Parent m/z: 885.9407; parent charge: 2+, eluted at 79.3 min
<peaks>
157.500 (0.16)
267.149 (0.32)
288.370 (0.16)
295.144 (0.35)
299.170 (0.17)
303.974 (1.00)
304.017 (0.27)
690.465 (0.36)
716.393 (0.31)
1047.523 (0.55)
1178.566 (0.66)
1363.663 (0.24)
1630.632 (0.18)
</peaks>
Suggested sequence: FFLNAMTETGSGPAVTK - 90%
Elemental formula: C79H123N19O25S
Intensity explained: 55%
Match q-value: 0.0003
Source protein: Neural cell adhesion molecule L1 (nrcama, A0A8M2BC02)
Location: 1024-1040
Taxon: Danio rerio
Stretches of unproven order: N4-A5, T7-T9, G10-K17
Fragment ions:
  716.393 y8
  1047.523 y11
  1178.566 y12
  1363.663 y14
  295.144 b2
  267.149 a2
  299.170 int LNA

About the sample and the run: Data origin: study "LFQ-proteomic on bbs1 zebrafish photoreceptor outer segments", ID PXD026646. The sample was prepared from Danio rerio. Conditions of this sample: material: photoreceptor outer segments (retina); genotype: bbs1 knockout; time: adult, 5 months; extract: sucrose gradient enriched outer segments. Proteins were proteolysed with trypsin. MS/MS on Q Exactive HF, fragmentation by HCD.